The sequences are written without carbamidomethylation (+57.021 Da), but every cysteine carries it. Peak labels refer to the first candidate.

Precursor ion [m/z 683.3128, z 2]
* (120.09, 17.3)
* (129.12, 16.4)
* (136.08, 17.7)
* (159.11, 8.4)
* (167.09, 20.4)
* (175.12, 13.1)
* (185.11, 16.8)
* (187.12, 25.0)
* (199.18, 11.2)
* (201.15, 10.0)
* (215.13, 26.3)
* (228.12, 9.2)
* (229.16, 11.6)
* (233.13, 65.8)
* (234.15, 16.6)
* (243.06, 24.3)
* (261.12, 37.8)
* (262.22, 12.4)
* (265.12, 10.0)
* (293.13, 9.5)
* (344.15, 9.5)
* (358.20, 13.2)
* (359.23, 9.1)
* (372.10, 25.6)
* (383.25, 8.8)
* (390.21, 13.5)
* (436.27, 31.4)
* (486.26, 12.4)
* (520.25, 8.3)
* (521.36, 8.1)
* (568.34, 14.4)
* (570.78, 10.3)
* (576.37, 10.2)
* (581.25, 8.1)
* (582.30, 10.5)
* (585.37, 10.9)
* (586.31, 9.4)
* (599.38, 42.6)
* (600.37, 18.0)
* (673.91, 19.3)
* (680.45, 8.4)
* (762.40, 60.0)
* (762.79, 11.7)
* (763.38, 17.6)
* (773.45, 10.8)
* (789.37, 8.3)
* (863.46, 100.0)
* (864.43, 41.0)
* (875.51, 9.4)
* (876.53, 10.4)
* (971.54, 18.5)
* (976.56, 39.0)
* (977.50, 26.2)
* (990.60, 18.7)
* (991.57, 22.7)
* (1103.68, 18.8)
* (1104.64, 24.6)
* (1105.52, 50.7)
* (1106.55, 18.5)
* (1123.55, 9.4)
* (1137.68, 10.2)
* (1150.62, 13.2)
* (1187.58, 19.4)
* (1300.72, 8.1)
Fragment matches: y_1 +R = 175.12, y_3 +FN = 436.27, y_4 +Y = 599.38, y_5 +Y = 762.40, y_6 +T = 863.46, y_7 +L = 976.56, y_8 +E = 1105.52, b_2 +EM = 261.12, b_3 +E = 390.21, y_4-H2O = 581.25, y_4-NH3 = 582.30, b_2-H2O = 243.06, b_3-H2O = 372.10, a_2 = 233.13, Imm-F = 120.09, Imm-Y = 136.08, y_4 iso1 = 600.37, y_6 iso1 = 864.43, y_7 iso1 = 977.50, y_8 iso1 = 1106.55
Suggested sequence: EMELTYYFNR (high)
Mods: none | Calculated mass: 1364.6071 Da | Matched intensity: 53% | Bonds covered: 7 of 9 | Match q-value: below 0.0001 | Measured neutral mass: 1364.611 Da | Order not fixed by the main ion series: E1-M2, F8-N9

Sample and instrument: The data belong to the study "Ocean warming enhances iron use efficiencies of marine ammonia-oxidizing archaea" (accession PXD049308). The sample under study is from Nitrosopumilus maritimus SCM1. Conditions of this sample: strain: SCM1; material: whole cells; medium: trace metal clean medium with 1 mM ammonia. Enzymatic digestion was performed using trypsin. The instrument used was Orbitrap Fusion. Fragment m/z values are accurate only to about 0.5.